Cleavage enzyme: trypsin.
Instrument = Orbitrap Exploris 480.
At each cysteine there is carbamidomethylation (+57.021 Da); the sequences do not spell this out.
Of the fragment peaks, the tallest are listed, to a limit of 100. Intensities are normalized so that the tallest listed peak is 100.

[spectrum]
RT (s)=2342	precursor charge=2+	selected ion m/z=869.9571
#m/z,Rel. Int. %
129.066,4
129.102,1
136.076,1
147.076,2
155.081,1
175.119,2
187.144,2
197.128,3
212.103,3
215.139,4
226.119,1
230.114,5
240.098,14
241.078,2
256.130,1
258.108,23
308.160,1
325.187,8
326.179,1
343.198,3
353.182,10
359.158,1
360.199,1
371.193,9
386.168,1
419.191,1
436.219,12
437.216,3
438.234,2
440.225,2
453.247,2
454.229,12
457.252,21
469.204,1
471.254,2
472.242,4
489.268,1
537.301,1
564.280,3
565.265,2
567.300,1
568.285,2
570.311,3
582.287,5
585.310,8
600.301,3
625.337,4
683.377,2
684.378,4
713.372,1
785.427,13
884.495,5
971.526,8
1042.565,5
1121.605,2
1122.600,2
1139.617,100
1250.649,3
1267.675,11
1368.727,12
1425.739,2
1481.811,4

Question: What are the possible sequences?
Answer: EQLTQPASVTVQPGQR (prob. 99%)

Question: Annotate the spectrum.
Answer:
1139.617,y11+
258.108,b2+
457.252,y4+
240.098,b2-H2O+
785.427,y7+
454.229,b4-H2O+
1368.727,y13+
1267.675,y12+
353.182,b3-H2O+
371.193,b3+
325.187,int. VQP
585.310,y5+
971.526,y9+
582.287,b5-H2O+
884.495,y8+
230.114,a2+
1042.565,y10+
625.337,y12-H2O++
684.378,y6+
215.139,int. LT
472.242,b4+
1481.811,y14+
197.128,int. LT-H2O
570.311,y11++
343.198,a3+
1250.649,y12-NH3+
600.301,b5+
187.144,int. LT-CO
471.254,int. QLTQ
175.119,y1+
440.225,y4-NH3+
568.285,y5-NH3+
1122.600,y11-NH3+
1121.605,y11-H2O+
226.119,int. QP
155.081,int. PG
360.199,y3+
256.130,int. PAS

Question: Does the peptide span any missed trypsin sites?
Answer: No, none.

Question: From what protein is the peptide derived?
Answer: IgD heavy chain transmembrane form (A0A2H4FY98), residues 19 to 34 (other genes whose proteins hold it: 13).

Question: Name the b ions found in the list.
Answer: b2, b3, b4 and b5.

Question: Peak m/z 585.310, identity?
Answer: The ion at m/z 585.310 is y5+, corresponding to the last 5 residues (QPGQR), charge 1+.